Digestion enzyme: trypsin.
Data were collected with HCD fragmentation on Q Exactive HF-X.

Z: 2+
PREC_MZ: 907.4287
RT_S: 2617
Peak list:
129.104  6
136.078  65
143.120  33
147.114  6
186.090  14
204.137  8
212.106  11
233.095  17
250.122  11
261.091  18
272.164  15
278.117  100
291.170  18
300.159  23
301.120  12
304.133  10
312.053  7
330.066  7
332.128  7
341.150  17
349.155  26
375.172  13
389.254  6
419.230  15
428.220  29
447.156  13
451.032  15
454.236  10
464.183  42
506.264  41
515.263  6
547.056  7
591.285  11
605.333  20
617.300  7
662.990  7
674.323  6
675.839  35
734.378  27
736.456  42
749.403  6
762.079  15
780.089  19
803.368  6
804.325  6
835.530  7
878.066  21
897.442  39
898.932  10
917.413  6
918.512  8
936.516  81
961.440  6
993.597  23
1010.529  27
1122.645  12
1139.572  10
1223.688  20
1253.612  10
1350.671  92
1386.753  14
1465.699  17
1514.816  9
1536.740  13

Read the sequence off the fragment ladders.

The precursor is at m/z 907.4287, its charge is 2+, and its neutral mass is 1812.843 Da.

In the y series, reading runs from the C-terminus and begins at water plus a proton (19.018):
y1 147.114: +128.096 = K
y2 204.137: +57.023 = G
y3 291.170: +87.033 = S
y? 419.230: +128.060 = a gap that could be Q, or A + G
y? 506.264: +87.034 = S
y? 605.333: +99.069 = V
y? 734.378: +129.045 = E
y? 897.442: +163.064 = Y
y? 1010.529: +113.087 = L/I
y? 1139.572: +129.043 = E
y? 1253.612: +114.040 = N
y? 1350.671: +97.059 = P
y? 1465.699: +115.028 = D
y? 1536.740: +71.041 = A
From the last y ion to the whole peptide (MH+): 277.11 = a gap that could be N + Y

b-ion series, N-terminus onward, starting at 1.007 (a proton):
b2 278.117: +277.110 = a gap that could be N + Y
b3 349.155: +71.038 = A
b4 464.183: +115.028 = D
b? 804.325: +340.142 = a gap, not read here
b? 917.413: +113.088 = L/I

What the steps support is <gap 277.110>ADPNELYEVS<gap 128.060>SGK; they leave the rest open. Each L may be isoleucine.

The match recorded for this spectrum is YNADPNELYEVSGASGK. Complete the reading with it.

277.110: YN, 277.106 by calculation
128.060: GA, 128.059 by calculation
The whole peptide comes to 1812.817 Da, against 1812.843 measured.

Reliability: confident, 99%
Peak identities: y1-18 = 129.104, immonium Y = 136.078, y1 = 147.114, int(NA) = 186.090, y2 = 204.137, int(PN) = 212.106, a2 = 250.122, b2-17 = 261.091, b2 = 278.117, y3 = 291.170, int(NAD) = 301.120, b3-17 = 332.128, int(PNE) = 341.150, b3 = 349.155, y5 = 419.230, b4-17 = 447.156, int(PNEL) = 454.236, b4 = 464.183, y6 = 506.264, y7 = 605.333, int(PNELY) = 617.300, y13(2+) = 675.839, y8 = 734.378, b7 = 804.325, y9 = 897.442, b8 = 917.413, y10 = 1010.529, y11 = 1139.572, y12 = 1253.612, y13 = 1350.671, y14 = 1465.699, y15 = 1536.740